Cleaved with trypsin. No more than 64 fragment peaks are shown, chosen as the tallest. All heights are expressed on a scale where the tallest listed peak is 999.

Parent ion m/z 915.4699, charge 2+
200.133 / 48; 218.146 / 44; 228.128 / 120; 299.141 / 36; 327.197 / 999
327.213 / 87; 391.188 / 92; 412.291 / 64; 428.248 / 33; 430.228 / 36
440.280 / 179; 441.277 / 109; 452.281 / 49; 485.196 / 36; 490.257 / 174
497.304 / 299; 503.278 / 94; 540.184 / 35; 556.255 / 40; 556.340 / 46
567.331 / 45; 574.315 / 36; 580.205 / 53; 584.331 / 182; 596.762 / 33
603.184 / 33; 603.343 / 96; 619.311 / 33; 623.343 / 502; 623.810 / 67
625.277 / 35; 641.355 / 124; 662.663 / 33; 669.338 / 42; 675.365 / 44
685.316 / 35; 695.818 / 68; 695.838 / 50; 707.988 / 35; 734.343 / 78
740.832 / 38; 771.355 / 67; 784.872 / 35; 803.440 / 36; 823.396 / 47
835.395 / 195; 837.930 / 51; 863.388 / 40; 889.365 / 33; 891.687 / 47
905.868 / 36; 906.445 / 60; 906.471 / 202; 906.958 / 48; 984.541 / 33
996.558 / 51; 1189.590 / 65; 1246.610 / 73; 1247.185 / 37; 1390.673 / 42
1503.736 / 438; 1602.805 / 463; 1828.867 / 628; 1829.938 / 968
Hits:
1. (cam)-VAVIGSGPSGLTC(cam)AGDLAK 0.75
Neutral mass: 1828.925 Da
Peak labels: 218.146 y2; 228.128 b2; 327.197 b3; 412.291 a4; 428.248 y4-H2O; 440.280 b4; 497.304 b5; 503.278 y5; 556.340 a6; 574.315 y6; 584.331 b6; 623.343 b7-H2O; 623.810 y13 2+; 641.355 b7; 695.838 y15 2+; 734.343 y7; 835.395 y8; 906.471 precursor-H2O 2+; 906.958 precursor-NH3 2+; 1189.590 y12; 1246.610 y13; 1390.673 y15; 1503.736 y16; 1602.805 y17; 1829.938 precursor